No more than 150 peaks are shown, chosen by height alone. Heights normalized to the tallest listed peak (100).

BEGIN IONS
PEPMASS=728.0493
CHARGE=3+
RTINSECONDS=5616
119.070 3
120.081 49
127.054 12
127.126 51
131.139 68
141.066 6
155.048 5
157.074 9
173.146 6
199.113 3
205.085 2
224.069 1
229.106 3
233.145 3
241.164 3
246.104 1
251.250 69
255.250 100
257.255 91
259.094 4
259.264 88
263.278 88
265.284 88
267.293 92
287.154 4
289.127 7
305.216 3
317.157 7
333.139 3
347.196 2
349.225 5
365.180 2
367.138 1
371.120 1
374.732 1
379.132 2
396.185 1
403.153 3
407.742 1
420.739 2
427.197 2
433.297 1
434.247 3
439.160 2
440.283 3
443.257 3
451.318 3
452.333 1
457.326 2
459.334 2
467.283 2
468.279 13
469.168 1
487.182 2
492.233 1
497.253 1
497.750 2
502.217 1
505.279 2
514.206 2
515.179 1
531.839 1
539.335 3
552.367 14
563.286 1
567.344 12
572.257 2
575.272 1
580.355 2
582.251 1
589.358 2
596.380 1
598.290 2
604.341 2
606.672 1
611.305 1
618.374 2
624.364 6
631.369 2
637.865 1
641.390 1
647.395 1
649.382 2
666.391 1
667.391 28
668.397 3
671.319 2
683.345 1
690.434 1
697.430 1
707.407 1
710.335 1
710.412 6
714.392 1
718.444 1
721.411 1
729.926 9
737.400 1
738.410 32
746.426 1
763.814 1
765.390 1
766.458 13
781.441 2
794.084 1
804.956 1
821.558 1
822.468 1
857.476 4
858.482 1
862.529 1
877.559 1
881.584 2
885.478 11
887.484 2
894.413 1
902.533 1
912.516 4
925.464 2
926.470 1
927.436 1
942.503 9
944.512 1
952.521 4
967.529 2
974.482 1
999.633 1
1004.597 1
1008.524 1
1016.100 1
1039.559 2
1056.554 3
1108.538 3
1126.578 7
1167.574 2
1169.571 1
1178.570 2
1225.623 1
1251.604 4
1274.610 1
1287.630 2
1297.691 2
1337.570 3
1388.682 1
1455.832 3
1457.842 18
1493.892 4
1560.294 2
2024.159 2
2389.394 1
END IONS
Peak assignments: 120.08 Imm-F, 127.13 tag reporter, 131.14 tag reporter, 305.22 intact tag, 374.73 y(4)-H2O++, 440.28 a(1), 451.32 y(1), 468.28 b(1), 552.37 y(2), 567.34 b(2), 596.38 a(3), 624.36 b(3), 649.38 y(3)-H2O, 667.39 y(3), 668.40 y(3) isotope, 710.41 a(4), 738.41 b(4), 766.46 y(4), 885.48 b(5), 925.46 b(6)-NH3, 926.47 b(6)-NH3 isotope, 942.50 b(6), 952.52 y(6), 1039.56 y(7), 1056.55 b(7), 1126.58 y(8), 1287.63 b(10)
Top candidate: [+304.2071]-YVGNFGNSSGEVDTK[+304.2071], probability 99%
Precursor mass error: +2.8 ppm | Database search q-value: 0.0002

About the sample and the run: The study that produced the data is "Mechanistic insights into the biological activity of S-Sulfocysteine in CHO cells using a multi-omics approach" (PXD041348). The biological source of the sample is Cricetulus griseus. Cleavage enzyme: trypsin. MS used: timsTOF Pro.